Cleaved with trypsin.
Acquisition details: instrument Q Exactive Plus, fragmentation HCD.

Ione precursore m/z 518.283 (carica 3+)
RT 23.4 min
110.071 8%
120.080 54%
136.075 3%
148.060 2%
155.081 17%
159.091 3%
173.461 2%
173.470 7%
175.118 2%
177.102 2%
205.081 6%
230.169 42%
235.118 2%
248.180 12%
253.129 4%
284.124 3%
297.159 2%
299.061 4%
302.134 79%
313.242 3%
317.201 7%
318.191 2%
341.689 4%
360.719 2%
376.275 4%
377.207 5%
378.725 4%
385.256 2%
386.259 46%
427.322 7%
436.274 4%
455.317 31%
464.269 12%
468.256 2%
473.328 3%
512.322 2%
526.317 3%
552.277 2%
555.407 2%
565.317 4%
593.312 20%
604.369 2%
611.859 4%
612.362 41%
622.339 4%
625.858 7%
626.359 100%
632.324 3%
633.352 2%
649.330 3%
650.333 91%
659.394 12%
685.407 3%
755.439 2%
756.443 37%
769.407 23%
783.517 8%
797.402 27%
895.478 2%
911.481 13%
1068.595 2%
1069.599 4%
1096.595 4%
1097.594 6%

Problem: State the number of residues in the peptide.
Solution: 10 residues long.

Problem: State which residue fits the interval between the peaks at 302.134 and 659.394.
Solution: They sit 357.260 apart, and that matches lysine (K) with a TMT 6/10/11-plex tag (residue mass 357.258).

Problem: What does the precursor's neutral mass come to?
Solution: In daltons, 1551.827, from (m/z − 1.00728) × 3.

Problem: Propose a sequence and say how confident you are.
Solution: [+229.1629]-SFEGFPK[+229.1629]PGE, probability 0.99

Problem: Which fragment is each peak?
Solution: 120.080 imm(F) | 148.060 y1 | 155.081 internal-PG | 205.081 y2 | 230.169 cleaved tag | 284.124 y3-H2O | 302.134 y3 | 317.201 b1 | 378.725 y5++ | 427.322 internal-PK[+229.1629]-CO | 436.274 a2 | 455.317 internal-PK[+229.1629] | 464.269 b2 | 565.317 a3 | 593.312 b3 | 622.339 a4 | 626.359 b7++ | 632.324 b4-H2O | 650.333 b4 | 659.394 y4 | 756.443 y5 | 769.407 a5 | 797.402 b5